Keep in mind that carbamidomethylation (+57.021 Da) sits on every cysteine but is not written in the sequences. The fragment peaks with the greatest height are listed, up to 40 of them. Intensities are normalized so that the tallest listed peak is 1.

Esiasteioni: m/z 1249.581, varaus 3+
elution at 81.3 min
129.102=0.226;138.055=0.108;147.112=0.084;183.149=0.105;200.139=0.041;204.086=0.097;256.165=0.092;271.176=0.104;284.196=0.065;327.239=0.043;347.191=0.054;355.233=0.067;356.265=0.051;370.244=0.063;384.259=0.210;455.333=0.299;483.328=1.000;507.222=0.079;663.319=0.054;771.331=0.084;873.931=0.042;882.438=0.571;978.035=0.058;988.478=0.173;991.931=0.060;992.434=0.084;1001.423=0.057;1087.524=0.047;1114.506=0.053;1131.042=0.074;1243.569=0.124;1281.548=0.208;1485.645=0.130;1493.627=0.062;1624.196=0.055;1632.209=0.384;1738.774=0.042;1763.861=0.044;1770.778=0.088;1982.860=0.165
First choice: KAALVPNEERPMGTGPDPDGLDGNAELTETYCAEK as its M+1 isotope
Confidence: 0.90
Modifications: only the fixed ones
Chemical formula: C157H249N43O59S2
Matched intensity: 80%
Bonds covered: 13 of 34
Source protein: Fibroblast growth factor-binding protein 3 (FGFBP3, Q8TAT2)
Precursor neutral mass: 3745.721 Da (M+1 peak)
Order not shown by the fragments: K1-A2, P6-D17, P18-D19, G20-D22, G23-E26, T28-E29, T30-Y31, A33-E34
Peak assignments: 129.102 [y1-18] | 147.112 [y1] | 200.139 [b2] | 256.165 [internal AAL] | 271.176 [b3] | 284.196 [internal ALV] | 347.191 [y3] | 355.233 [internal AALV] | 356.265 [a4] | 384.259 [b4] | 455.333 [a5] | 483.328 [b5] | 507.222 [y4] | 771.331 [y6] | 873.931 [b17-17^2] | 882.438 [b17^2] | 988.478 [b19^2] | 991.931 [y18^2] | 992.434 [y18^2 iso1] | 1001.423 [y8] | 1114.506 [y9] | 1131.042 [b22^2] | 1485.645 [y13] | 1632.209 [y30^2] | 1763.861 [b17] | 1770.778 [y16] | 1982.860 [y18]

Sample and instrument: Sample origin: Homo sapiens. Conditions of this sample: method: strong cation exchange fractionation; extract: strong cation exchange peptide fraction; fraction: SCX fraction 5. The peptides come from proteins digested with trypsin. Fragmentation technique: HCD.